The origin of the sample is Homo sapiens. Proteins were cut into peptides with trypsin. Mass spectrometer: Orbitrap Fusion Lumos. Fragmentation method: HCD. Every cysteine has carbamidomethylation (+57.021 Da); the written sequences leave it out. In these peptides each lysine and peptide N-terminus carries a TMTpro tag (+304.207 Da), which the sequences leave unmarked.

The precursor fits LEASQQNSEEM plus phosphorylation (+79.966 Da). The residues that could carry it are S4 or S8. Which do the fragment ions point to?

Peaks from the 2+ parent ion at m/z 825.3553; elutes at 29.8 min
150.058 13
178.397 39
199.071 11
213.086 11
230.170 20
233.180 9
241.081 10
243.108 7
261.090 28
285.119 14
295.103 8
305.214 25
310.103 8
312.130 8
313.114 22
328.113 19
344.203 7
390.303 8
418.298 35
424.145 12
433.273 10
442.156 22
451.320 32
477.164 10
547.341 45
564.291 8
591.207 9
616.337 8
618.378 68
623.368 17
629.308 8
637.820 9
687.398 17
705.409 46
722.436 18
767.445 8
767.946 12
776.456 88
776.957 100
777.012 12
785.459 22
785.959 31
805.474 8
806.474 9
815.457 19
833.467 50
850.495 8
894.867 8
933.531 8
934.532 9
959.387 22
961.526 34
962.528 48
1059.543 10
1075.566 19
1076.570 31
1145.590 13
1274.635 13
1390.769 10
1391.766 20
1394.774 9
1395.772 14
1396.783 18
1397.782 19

The observation of b4 at 705.409, b5 at 833.467 and b6 at 961.526 is consistent with S8 and inconsistent with S4. The site is S8, that is, LEASQQNS(ph)EEM.

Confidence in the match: 99%
Ion assignments: y1 150.06 | y2-H2O 261.09 | intact tag 305.21 | a1 390.30 | b1 418.30 | y4-H3PO4 477.16 | b2 547.34 | y5-H3PO4 591.21 | b3 618.38 | b4-H2O 687.40 | b4 705.41 | a5 805.47 | b5-H2O 815.46 | b5 833.47 | a6 933.53 | a6 iso1 934.53 | b6 961.53 | b7 1075.57